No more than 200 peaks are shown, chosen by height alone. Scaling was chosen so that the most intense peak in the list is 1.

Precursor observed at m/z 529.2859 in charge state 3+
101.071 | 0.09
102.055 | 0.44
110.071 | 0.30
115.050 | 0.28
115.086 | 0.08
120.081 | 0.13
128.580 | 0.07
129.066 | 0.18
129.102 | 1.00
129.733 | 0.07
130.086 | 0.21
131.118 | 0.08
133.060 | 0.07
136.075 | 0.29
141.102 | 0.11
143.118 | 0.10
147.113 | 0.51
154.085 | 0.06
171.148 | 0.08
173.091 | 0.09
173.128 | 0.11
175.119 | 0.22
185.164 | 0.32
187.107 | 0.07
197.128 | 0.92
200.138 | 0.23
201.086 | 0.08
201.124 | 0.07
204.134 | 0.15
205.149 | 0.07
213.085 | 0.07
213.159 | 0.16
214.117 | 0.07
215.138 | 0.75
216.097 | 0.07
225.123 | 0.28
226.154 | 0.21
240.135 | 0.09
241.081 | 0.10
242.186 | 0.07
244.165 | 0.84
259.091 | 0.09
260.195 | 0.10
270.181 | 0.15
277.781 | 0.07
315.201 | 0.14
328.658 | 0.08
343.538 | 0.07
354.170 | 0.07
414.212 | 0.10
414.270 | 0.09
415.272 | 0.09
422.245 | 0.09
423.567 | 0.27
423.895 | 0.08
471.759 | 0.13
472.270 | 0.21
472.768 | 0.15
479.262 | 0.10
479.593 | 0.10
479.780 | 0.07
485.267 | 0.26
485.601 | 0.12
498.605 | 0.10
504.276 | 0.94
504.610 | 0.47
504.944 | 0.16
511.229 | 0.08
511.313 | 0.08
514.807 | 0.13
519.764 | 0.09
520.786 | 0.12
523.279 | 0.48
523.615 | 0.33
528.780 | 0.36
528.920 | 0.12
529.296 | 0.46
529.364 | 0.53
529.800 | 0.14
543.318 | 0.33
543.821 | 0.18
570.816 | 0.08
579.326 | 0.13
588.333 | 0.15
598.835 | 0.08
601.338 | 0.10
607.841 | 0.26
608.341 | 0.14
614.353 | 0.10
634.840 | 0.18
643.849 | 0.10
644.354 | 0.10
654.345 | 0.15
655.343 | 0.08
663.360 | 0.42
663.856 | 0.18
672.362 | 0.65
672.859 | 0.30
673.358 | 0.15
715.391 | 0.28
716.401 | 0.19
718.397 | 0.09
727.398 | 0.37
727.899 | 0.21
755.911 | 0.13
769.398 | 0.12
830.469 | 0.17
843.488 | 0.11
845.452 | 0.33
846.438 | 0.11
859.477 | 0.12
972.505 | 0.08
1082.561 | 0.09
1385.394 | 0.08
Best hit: EIEEK(gg)KTELQPK, probability 90%; or EIEEKK(gg)TELQPK, probability 10%
The site of the modification is ambiguous.
Modifications: a diglycine remnant of ubiquitin on K5
Molecular formula: C68H116N18O25
Precursor error: -0.0 ppm
Explained intensity: 38%
Bonds covered: 8 of 11
Neutral mass: 1584.836 Da
Peak annotations for the first candidate: 101.071 (imm(Q)); 102.055 (a1+); 129.102 (y1-H2O+); 130.086 (y1-NH3+); 147.113 (y1+); 215.138 (a2+); 225.123 (b2-H2O+); 226.154 (y2-H2O+); 244.165 (y2+); 354.170 (b3-H2O+); 422.245 (y7++); 523.279 (precursor-H2O+++); 523.615 (precursor-H2O+++ M+1); 543.318 (y8++); 543.821 (y8++ M+1); 598.835 (y9-H2O++); 607.841 (y9++); 608.341 (y9++ M+1); 614.353 (y5+); 663.360 (y10-H2O++); 663.856 (y10-H2O++ M+1); 672.362 (y10++); 672.859 (y10++ M+1); 673.358 (y10++ M+2); 715.391 (y6+); 716.401 (y6+ M+1); 843.488 (y7+); 972.505 (b7+)

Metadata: Sample origin: Arabidopsis thaliana. Sample conditions: material: seedling; treatment: dexamethasone (DEX); dose: 10 uM; time: 6 h; medium: Murashige and Skoog medium; extract: ubiquitin remnant (K-ε-GG) peptide immunoprecipitation. Proteins were proteolysed with trypsin. Fragmentation: HCD; instrument: Q Exactive Plus.